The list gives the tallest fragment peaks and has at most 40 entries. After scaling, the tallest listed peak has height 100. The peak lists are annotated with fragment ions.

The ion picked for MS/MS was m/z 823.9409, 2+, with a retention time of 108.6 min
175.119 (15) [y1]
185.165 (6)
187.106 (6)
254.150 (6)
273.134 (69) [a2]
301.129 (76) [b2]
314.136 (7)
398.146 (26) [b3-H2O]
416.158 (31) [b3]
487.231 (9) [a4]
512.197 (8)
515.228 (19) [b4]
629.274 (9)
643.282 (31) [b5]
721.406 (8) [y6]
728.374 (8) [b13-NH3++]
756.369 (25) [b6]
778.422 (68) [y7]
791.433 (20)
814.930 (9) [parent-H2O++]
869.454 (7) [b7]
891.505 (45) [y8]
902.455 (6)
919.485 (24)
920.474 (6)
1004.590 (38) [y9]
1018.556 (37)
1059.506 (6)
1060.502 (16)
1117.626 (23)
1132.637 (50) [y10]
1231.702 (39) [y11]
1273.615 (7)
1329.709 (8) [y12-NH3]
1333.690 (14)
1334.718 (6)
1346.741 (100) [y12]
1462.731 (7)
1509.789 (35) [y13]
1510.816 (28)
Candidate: HYDVQLIGGYVLNR (prob. 0.90)
Modified residues: none
Formula: C75H115N21O21
Calculated monoisotopic mass: 1645.8576 Da
Error: +5.8 ppm
Matched intensity: 75%
Bond coverage: 9 of 13
Source protein: Protein translocase subunit SecA (secA, Q6MR29)
Position in protein: 83-96
Protein's organism: Bdellovibrio bacteriovorus
Neutral mass: 1645.867 Da

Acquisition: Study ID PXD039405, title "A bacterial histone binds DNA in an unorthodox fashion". The protease here was trypsin. Fragmentation was done with HCD.